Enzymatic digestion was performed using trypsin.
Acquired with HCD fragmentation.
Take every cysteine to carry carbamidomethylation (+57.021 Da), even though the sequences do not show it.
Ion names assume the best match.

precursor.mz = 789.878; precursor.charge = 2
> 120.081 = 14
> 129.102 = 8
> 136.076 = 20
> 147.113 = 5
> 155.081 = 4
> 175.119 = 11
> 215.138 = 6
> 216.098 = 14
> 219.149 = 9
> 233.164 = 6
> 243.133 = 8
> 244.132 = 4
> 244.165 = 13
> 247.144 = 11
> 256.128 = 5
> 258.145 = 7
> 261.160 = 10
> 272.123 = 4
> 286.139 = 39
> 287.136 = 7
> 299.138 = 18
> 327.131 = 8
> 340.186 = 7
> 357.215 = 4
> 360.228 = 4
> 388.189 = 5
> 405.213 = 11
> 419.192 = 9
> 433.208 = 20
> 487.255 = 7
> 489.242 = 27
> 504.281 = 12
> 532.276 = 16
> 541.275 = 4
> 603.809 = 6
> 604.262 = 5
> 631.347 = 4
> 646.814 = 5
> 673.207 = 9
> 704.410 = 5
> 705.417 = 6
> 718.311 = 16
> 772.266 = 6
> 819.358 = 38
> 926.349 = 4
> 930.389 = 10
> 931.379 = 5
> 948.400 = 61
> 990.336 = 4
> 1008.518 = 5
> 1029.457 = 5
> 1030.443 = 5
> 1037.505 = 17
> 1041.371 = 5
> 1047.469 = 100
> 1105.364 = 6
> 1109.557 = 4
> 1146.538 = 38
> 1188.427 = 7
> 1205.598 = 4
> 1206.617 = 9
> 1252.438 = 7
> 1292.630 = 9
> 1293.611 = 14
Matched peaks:
y1	147.113
y4	541.275
y10	1037.505
y13	1292.630
y13++	646.814
b2	216.098
b3	287.136
y1-H2O	129.102
y8-H2O++	433.208
imm. F	120.081
Best candidate: SQAPGTPGAVGDFGW[+3.9949]K (confidence 0.35)